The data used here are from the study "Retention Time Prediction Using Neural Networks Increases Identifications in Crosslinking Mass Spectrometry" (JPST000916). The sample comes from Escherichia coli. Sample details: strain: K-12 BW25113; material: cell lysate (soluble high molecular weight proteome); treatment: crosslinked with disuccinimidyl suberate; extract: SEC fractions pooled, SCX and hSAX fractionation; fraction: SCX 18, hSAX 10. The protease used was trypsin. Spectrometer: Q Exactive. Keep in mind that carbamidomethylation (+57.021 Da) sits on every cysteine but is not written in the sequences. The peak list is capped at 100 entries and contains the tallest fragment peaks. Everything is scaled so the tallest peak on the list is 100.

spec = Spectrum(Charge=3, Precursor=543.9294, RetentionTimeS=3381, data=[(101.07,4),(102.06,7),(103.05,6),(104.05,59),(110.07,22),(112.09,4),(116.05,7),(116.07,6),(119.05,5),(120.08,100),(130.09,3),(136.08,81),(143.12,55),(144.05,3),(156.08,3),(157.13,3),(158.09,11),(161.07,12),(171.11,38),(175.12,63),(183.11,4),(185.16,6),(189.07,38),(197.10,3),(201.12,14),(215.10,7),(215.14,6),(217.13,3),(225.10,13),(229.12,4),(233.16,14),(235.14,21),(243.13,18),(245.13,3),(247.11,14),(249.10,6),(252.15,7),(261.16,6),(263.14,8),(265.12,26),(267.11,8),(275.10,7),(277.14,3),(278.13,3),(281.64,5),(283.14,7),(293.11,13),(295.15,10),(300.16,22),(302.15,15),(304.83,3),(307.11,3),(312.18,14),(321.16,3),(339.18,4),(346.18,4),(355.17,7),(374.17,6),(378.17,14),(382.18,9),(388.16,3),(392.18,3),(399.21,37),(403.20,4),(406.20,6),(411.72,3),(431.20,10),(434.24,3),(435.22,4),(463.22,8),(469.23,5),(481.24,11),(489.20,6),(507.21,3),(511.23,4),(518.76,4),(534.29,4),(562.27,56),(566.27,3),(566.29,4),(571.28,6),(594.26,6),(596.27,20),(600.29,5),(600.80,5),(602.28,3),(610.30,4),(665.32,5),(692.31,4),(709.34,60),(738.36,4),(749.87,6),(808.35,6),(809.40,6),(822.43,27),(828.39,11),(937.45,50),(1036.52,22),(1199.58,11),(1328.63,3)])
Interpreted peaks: 102.06 = Imm-E | 104.05 = Imm-M | 110.07 = Imm-H | 112.09 = Imm-R-NH3 | 120.08 = Imm-F | 136.08 = Imm-Y | 143.12 = internal-GL-CO | 158.09 = y1-NH3 | 161.07 = a2 | 171.11 = internal-GL | 175.12 = y1 | 189.07 = b2 | 197.10 = internal-SH-CO | 201.12 = internal-DI-CO | 215.10 = internal-VD | 215.14 = internal-LE-CO | 225.10 = internal-SH | 229.12 = internal-DI | 233.16 = internal-IF-CO | 235.14 = internal-YV-CO | 243.13 = internal-LE | 261.16 = internal-IF | 263.14 = internal-YV | 265.12 = internal-EY-CO | 275.10 = internal-EY-H2O | 281.64 = y4++ | 293.11 = internal-EY | 295.15 = y2-NH3 | 300.16 = internal-GLE | 302.15 = b3 | 312.18 = y2 | 355.17 = y5++ | 374.17 = internal-EYV-H2O | 378.17 = internal-YVD | 382.18 = y3-NH3 | 388.16 = internal-YSH | 392.18 = internal-EYV | 399.21 = y3 | 403.20 = y6-NH3++ | 406.20 = internal-LEY | 411.72 = y6++ | 431.20 = b4 | 463.22 = internal-GLEY | 469.23 = y7++ | 481.24 = y11+++ | 507.21 = internal-EYVD | 518.76 = y8++ | 562.27 = y4 | 566.27 = a5 | 594.26 = b5 | 600.29 = y9++ | 600.80 = y9++ iso1 | 692.31 = y5-NH3 | 709.34 = y5 | 749.87 = y12++ | 808.35 = b7 | 822.43 = y6 | 937.45 = y7 | 1036.52 = y8 | 1199.58 = y9 | 1328.63 = y10
Best hit: MGLEYVDIFYSHR [99%]
Modified residues: none
Formula: C75H108N18O21S
Backbone bonds with an ion: 12 of 12
Taxon: Escherichia coli
Order taken from the database: none